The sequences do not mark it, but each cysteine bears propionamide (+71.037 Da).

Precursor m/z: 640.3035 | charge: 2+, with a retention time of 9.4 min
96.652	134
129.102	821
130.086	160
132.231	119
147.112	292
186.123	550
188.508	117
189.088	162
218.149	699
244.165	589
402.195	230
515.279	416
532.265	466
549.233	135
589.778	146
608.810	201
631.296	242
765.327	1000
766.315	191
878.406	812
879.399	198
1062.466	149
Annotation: 147.112 is y1; 218.149 is y2; 765.327 is y7; 878.406 is y8; 532.265 is y10++; 589.778 is y11++; 402.195 is b4; 515.279 is b5; 129.102 is y1-H2O; 130.086 is y1-NH3; 189.088 is a2; 631.296 is precursor-H2O++; 186.123 is internal GK
Rank 1: TDGKISEESDAK (99%)
Mods: none; Intensity explained: 77%; Bond coverage: 6 of 11; Protein match: ATP synthase F(1) complex subunit alpha, mitochondrial (ATP5F1A, P19483); Protein positions: 528-539; Organism: Bos taurus; Order taken from the database: G3-K4, S6-D10

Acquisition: Sample from Bos taurus. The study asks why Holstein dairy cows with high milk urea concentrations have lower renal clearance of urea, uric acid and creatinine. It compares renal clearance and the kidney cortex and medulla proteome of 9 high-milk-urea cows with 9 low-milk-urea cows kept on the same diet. Sample details: strain: German Holstein; material: kidney cortex and medulla; medium: total mixed ration, 15% crude protein. Digestion enzyme: trypsin. Source instrument: Q Exactive HF.